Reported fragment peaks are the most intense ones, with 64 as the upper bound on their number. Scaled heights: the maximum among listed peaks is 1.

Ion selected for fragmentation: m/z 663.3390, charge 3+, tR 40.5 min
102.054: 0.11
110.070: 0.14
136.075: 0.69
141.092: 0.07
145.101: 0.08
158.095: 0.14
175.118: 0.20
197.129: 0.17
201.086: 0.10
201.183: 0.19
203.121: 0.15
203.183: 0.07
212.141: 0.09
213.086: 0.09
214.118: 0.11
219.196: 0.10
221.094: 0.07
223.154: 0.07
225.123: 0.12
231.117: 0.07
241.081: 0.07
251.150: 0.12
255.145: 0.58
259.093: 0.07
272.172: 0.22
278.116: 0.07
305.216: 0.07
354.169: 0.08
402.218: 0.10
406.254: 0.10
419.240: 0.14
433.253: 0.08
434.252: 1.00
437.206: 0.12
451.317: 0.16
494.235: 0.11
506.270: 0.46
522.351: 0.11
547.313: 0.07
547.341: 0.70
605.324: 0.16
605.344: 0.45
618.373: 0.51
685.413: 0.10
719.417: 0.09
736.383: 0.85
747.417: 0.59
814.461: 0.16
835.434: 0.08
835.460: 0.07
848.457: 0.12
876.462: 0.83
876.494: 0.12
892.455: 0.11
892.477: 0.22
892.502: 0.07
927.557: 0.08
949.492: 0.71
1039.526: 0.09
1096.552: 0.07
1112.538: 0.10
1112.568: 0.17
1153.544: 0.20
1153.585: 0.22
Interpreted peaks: 102.054: immonium E | 136.075: immonium Y | 158.095: y(1)-17 | 175.118: y(1) | 201.086: internal AE | 203.121: internal VM-28 | 214.118: internal GGV | 221.094: internal YG | 231.117: internal VM | 241.081: internal EE-18 | 255.145: y(2)-17 | 259.093: internal EE | 272.172: y(2) | 278.116: internal YGG | 402.218: y(3)-17 | 406.254: a(1) | 419.240: y(3) | 434.252: b(1) | 506.270: y(4) | 547.341: b(2) | 605.344: y(5) | 618.373: b(3) | 736.383: y(6) | 747.417: b(4) | 835.460: y(7) | 876.462: b(5) | 892.477: y(8) | 949.492: y(9) | 1039.526: b(6) | 1096.552: b(7) | 1112.568: y(10) | 1153.585: b(8)
Rank 1: [iTRAQ8plex]-EIAEEYGGVMVSFPR [99%]
Modifications: an iTRAQ 8-plex tag on the N-terminus
Mass error: -3.8 ppm
Cleavages seen: 14 of 14
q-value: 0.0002
Source protein: Vigilin (Hdlbp, Q8VDJ3)
Location: 825-839
Measured neutral mass: 1986.995 Da

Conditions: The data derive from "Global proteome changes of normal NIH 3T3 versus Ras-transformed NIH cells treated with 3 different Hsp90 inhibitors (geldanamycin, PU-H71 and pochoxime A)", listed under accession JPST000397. Origin (species): Mus musculus. Experimental condition: material: cultured fibroblast cells; time: 24 h treatment; medium: DMEM with 10% fetal bovine serum; mixed in run: normal NIH-3T3 and Ras-transformed NIH-3T3 cells treated with vehicle (DMSO), geldanamycin, PU-H71 or pochoxime A. The digesting enzyme was trypsin. These spectra were measured on TripleTOF 5600.